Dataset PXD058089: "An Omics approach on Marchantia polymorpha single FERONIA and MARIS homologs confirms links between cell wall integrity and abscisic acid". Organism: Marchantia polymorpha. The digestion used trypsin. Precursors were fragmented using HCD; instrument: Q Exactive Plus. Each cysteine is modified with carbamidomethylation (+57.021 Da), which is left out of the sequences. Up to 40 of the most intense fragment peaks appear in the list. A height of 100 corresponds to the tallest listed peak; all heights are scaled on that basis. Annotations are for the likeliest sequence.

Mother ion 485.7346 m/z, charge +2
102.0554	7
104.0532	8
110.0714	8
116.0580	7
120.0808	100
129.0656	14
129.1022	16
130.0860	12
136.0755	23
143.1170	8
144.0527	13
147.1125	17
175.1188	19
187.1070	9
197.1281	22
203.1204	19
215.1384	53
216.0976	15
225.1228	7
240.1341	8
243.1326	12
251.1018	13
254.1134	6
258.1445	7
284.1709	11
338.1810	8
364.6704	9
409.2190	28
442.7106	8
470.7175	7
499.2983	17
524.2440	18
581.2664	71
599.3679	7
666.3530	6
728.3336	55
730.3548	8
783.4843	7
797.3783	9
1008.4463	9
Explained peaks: a1 at 102.0554; imm. F at 120.0808; imm. Y at 136.0755; y1 at 175.1188; a2 at 215.1384; b2-H2O at 225.1228; b2 at 243.1326; y4-NH3++ at 254.1134; y2 at 338.1810; y6++ at 364.6704; y3 at 409.2190; y4 at 524.2440; y5 at 581.2664; y6 at 728.3336
Call: ELFGDAYR
Estimated confidence: 0.99
Lower-ranked matches: none in contention
Precursor error: -1.0 ppm
Explained intensity: 59%
Backbone bonds with an ion: 6 of 7
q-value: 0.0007
Precursor neutral mass: 969.455 Da